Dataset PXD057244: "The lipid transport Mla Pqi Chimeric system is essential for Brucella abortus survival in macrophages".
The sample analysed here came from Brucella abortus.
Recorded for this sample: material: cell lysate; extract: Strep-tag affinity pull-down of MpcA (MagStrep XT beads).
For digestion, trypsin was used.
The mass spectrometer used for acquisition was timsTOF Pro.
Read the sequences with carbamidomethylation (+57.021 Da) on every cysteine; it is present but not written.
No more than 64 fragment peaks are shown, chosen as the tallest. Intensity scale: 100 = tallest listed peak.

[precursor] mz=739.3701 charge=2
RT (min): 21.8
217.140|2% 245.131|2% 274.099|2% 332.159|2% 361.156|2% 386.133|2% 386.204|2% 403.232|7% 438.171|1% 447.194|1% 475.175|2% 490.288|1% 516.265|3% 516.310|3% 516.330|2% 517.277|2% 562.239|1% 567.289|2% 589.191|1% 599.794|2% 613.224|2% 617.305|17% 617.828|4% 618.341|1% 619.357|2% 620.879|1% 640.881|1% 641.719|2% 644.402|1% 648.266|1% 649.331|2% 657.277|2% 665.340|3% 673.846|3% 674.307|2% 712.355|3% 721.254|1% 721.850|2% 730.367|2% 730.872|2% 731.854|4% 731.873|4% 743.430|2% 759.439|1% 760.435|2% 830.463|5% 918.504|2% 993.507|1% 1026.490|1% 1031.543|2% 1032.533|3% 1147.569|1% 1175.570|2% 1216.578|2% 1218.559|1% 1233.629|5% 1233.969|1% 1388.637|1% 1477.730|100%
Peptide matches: {"MISDNSADKLVER": "confident"}
Formula: C60H104N18O23S; Monoisotopic mass: 1476.7242 Da; Explained intensity: 68%; Cleavages seen: 9 of 12; Protein's organism: Brucella abortus; Neutral mass: 1476.726 Da; Order not fixed by the main ion series: N5-S6, V11-R13
Ion assignments:
1477.730,p
617.305,y11²⁺
403.232,y3
1233.629,y11
830.463,y7
665.340,y12-NH3²⁺
673.846,y12²⁺
516.310,y4
1216.578,y11-NH3
1031.543,y9
730.872,p-H2O²⁺ iso1
217.140,a2
332.159,b3
386.204,y3-NH3
245.131,b2
730.367,p-H2O²⁺
644.402,y5
447.194,b4
648.266,b6
759.439,y6